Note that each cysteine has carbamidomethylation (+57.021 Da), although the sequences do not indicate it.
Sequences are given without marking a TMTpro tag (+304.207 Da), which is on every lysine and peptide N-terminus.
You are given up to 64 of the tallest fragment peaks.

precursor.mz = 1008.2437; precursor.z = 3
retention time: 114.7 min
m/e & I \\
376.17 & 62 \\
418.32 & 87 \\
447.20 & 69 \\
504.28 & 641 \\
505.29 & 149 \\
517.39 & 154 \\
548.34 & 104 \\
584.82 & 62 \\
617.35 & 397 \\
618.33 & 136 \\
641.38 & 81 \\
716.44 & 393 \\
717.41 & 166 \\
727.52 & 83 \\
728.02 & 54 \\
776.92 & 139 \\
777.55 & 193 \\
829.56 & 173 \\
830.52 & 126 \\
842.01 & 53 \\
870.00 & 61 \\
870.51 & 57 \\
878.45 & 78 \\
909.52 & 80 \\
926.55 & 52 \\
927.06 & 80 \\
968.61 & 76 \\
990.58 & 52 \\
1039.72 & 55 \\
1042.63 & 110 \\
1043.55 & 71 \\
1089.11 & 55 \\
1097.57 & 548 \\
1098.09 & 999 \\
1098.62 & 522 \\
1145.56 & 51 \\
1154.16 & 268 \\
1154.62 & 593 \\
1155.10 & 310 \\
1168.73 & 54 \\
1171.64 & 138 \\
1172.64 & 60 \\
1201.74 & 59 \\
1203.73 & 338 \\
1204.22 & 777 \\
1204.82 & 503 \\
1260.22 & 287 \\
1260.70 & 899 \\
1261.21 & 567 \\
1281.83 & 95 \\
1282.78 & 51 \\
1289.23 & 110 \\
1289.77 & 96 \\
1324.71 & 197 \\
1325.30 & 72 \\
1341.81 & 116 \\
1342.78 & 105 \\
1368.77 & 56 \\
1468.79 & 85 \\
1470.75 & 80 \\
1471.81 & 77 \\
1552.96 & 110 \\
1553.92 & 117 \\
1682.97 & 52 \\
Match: IVPQLLAEIDGVEGLENVIVIGASNR
Match probability: 0.99
Molecular formula: C128[13C]7H229N33[15N]2O42
Calculated monoisotopic mass: 3021.7035 Da
Precursor error: +1.9 ppm
Explained intensity: 54%
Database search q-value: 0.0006
From protein: AAA ATPase forming ring-shaped complexes (arc, A0A291Q4L0)
Residues: 370-395
Species: Streptomyces formicae
Precursor neutral mass: 3021.709 Da
Termini: one end was not made by the enzyme
Ion assignments: {"y3": 376.17, "b1": 418.32, "y4": 447.20, "y5": 504.28, "y5+i": 505.29, "b2": 517.39, "y6": 617.35, "y6+i": 618.33, "y7": 716.44, "y7+i": 717.41, "y8": 829.56, "b14²⁺": 870.00, "b15²⁺": 926.55, "b6": 968.61, "b7": 1039.72, "y10": 1042.63, "y10+i": 1043.55, "b18²⁺": 1098.09, "b19²⁺": 1154.16, "b8": 1168.73, "y11": 1171.64, "y11+i": 1172.64, "b20²⁺": 1203.73, "b21²⁺": 1260.70, "b9": 1281.83, "b9+i": 1282.78, "b22²⁺": 1289.23, "y13-NH3 or b23²⁺": 1324.71, "y13": 1341.81, "y13+i": 1342.78, "a10": 1368.77, "y14": 1470.75, "y14+i": 1471.81, "b12": 1552.96, "b12+i": 1553.92}

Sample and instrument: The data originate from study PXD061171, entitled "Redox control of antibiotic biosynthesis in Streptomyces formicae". The origin of the sample is Streptomyces formicae. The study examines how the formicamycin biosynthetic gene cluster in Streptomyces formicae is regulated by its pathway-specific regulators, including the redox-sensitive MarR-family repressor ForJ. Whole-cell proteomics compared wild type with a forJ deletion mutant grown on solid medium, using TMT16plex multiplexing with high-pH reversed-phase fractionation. Sample details: material: whole-cell biomass; medium: SFM agar; time: 5 days growth. Proteolysis: trypsin. Acquired on Orbitrap Eclipse with CID. Fragment m/z values are accurate only to about 0.5.